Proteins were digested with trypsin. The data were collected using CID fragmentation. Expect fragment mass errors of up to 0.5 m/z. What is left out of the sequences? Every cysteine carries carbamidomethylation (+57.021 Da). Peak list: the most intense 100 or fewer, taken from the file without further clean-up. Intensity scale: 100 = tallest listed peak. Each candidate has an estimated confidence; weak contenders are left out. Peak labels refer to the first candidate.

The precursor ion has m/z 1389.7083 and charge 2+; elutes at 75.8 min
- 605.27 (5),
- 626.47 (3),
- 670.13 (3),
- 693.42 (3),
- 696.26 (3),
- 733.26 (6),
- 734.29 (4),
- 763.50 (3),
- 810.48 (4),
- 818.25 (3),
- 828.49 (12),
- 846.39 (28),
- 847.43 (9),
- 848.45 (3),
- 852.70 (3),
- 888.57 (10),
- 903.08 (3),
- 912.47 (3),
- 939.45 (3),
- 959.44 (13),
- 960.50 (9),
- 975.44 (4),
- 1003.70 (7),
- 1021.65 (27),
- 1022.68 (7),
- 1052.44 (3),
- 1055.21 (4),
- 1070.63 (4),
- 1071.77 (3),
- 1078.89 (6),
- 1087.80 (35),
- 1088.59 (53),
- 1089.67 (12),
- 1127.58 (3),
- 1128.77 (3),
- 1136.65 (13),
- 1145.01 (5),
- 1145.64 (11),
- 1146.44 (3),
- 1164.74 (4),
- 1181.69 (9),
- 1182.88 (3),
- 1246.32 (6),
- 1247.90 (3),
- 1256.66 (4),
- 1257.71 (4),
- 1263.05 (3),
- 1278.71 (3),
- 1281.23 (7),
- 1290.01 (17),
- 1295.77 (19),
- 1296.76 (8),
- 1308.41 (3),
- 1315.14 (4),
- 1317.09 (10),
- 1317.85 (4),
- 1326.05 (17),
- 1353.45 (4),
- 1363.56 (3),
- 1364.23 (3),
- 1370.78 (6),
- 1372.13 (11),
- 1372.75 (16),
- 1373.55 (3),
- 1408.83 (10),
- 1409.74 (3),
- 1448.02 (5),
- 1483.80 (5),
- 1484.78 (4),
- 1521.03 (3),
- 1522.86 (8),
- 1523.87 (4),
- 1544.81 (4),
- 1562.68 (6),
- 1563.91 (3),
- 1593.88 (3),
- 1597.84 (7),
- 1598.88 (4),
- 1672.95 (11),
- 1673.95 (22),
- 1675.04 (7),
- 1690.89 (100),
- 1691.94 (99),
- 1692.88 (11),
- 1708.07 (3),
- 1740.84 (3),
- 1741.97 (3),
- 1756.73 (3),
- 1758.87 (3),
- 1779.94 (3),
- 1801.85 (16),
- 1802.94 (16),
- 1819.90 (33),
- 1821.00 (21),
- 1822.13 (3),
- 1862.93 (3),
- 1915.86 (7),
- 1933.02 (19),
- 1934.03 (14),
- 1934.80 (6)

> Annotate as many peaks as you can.
b(6)	605.27
y(6)	626.47
b(7)	733.26
b(7) M+1	734.29
b(8)-H2O	828.49
b(8)	846.39
b(8) M+1	847.43
b(9)	959.44
b(9) M+1	960.50
y(10)	1021.65
y(10) M+1	1022.68
b(10)-H2O	1070.63
b(10)-H2O M+1	1071.77
y(20)²⁺	1087.80
b(10)	1088.59
b(10) M+1	1089.67
y(11)	1181.69
y(11) M+1	1182.88
b(12)	1256.66
y(12)-NH3	1278.71
y(24)²⁺	1290.01
y(12)	1295.77
y(12) M+1	1296.76
b(13)	1370.78
y(13)	1408.83
y(13) M+1	1409.74
b(14)	1483.80
b(14) M+1	1484.78
y(14)	1522.86
y(14) M+1	1523.87
y(15)	1593.88
b(15)	1597.84
b(15) M+1	1598.88
y(16)-H2O	1672.95
y(16)-NH3	1673.95
y(16)-NH3 M+1	1675.04
y(16)	1690.89
y(16) M+1	1691.94
b(16)-NH3	1740.84
b(16)-NH3 M+1	1741.97
y(17)-H2O	1801.85
y(17)	1819.90
y(17) M+1	1821.00
y(18)	1933.02
y(18) M+1	1934.03

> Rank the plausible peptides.
SLSSDDKIIEPANINCPGQIVVSGHK, 99%

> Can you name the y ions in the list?
y6, y10, y11, y12, y13, y14, y15, y16, y17, y18, y20 and y24.